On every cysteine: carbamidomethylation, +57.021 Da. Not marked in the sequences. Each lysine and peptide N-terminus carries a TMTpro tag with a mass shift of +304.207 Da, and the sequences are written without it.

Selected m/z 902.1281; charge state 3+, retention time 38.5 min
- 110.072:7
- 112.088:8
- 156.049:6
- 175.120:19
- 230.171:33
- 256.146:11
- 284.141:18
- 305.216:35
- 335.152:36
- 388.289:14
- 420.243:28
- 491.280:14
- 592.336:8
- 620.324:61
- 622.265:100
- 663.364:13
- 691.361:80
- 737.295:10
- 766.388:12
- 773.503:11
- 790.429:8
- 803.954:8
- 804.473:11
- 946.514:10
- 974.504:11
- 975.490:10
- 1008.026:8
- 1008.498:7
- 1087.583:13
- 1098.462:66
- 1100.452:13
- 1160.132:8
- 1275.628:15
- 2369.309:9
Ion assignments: 112.088 is Imm-R-NH3, 175.120 is y1, 256.146 is internal-PW-CO, 284.141 is internal-PW, 305.216 is tag ion, 335.152 is y2, 420.243 is b1, 491.280 is b2, 592.336 is a3, 620.324 is b3, 622.265 is y5, 663.364 is a4, 691.361 is b4, 737.295 is y6, 803.954 is b9++, 974.504 is b6, 1087.583 is b7, 1098.462 is y9
Candidate: DAEAPWLSKPTYDSAECR - very strong, 99%
Mods: only the fixed ones
Precursor mass error: +6.1 ppm
Bond coverage: 11 of 17
Measured neutral mass: 2703.362 Da

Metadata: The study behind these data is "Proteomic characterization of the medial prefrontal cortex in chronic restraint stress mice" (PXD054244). Organism of origin: Mus musculus. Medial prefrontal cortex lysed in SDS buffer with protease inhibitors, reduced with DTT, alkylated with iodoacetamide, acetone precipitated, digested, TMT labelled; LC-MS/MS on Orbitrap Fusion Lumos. Sample conditions: material: medial prefrontal cortex. Proteins were subjected to digestion with trypsin. Recorded on Orbitrap Fusion Lumos.